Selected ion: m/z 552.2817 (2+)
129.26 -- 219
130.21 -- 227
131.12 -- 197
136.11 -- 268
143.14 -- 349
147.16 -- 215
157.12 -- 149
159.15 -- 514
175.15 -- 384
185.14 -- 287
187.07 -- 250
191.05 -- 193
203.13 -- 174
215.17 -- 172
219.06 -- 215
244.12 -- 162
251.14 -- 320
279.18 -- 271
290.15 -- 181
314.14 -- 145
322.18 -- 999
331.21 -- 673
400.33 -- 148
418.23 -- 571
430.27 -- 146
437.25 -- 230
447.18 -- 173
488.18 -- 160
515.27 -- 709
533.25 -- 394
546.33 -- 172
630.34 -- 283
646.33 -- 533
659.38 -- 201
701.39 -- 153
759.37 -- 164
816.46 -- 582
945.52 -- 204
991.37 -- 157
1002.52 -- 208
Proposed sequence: TGEGLLDSPSK
Estimated probability: 0.99
Runners-up: -
Calculated mass: 1102.5506 Da
Precursor error: -1.6 ppm
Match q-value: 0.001
Protein match: Supervillin (SVIL, O95425)
Precursor neutral mass: 1102.549 Da
Order not shown by the fragments: P9-S10
Fragment assignments:
y1 +K: 147.16
y3 +PS: 331.21
y4 +S: 418.23
y5 +D: 533.25
y6 +L: 646.33
y7 +L: 759.37
y8 +G: 816.46
y9 +E: 945.52
y10 +G: 1002.52
b2 +TG: 159.15
y3-NH3: 314.14
a5: 430.27

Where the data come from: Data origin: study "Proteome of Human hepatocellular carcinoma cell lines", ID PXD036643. Sample organism: Homo sapiens. Conditions of this sample: run type: fraction series; strain: HCCLM3; material: cultured cells; health: hepatocellular carcinoma; medium: DMEM with 10% fetal bovine serum; extract: whole-cell lysate tryptic peptides, high-pH reversed-phase fractionated; fraction: 1. Proteolytic enzyme: trypsin. Measured on Q Exactive HF (HCD). Fragment tolerance: 0.5 m/z.